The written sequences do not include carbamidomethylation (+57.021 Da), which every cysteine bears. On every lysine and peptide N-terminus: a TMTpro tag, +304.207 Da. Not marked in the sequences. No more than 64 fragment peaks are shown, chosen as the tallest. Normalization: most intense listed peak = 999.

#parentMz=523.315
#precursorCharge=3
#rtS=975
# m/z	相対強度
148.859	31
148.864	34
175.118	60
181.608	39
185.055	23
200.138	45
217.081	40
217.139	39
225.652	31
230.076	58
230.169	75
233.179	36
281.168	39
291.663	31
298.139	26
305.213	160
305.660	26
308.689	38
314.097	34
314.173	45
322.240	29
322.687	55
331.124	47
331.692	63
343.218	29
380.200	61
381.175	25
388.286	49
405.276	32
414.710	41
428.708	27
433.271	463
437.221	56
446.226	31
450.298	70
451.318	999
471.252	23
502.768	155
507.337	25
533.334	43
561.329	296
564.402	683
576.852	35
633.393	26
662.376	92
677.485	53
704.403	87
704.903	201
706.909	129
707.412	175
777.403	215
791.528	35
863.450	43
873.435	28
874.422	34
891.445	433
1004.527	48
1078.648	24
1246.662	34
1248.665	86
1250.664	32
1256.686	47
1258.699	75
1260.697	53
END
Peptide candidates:
* QQTDNLLK - 99%
PTMs: only the fixed ones | Monoisotopic mass: 1566.9227 Da | Matched intensity: 61% | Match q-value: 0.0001 | Taxon: Homo sapiens
Fragment ions:
internal TD: 217.081
internal DN: 230.076
tag ion: 305.213
internal TDN: 331.124
a1: 405.276
b1: 433.271
y1: 451.318
a2: 533.334
b2: 561.329
y2: 564.402
b3: 662.376
y3: 677.485
b4: 777.403
y4: 791.528
a5: 863.450
b5-H2O: 873.435
b5-NH3: 874.422
b5: 891.445
b6: 1004.527

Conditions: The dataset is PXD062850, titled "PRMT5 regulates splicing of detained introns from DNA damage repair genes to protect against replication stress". The sample analysed here came from Homo sapiens. Experimental condition: material: Merkel cell carcinoma cells. enzyme=trypsin. Instrument: Orbitrap Eclipse, HCD.